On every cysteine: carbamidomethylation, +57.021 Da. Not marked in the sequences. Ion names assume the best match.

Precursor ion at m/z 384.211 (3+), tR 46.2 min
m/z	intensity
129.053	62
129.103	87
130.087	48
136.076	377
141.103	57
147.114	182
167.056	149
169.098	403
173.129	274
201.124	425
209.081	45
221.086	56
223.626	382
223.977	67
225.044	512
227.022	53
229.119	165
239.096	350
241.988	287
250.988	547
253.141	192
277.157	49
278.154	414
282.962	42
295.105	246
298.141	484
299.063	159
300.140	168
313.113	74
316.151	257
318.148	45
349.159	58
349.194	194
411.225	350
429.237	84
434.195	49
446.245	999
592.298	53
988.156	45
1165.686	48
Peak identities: 446.25 y4, 298.14 b3-H2O, 201.12 a2, 278.15 y2, 169.10 internal-PA, 223.63 y4++, 136.08 Y immonium, 411.23 b4-H2O, 316.15 b3, 349.19 y3, 147.11 y1, 300.14 internal-PAM, 229.12 b2, 129.10 y1-H2O, 429.24 b4, 141.10 internal-PA-CO, 592.30 b5, 277.16 internal-LY, 130.09 y1-NH3
Top candidate: DLSLYLPAMK - 0.99
PTMs: none
Molecular formula: C53H87N11O15S
Share of listed intensity explained: 61%
Protein: Putative protein PLEKHA9 (PLEKHA8P1, O95397)
Position in protein: 373-382
Neutral mass: 1149.611 Da
Order not fixed by the main ion series: D1-L2

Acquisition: Taxonomy: Homo sapiens. The protease used was trypsin. Fragmentation was carried out by HCD.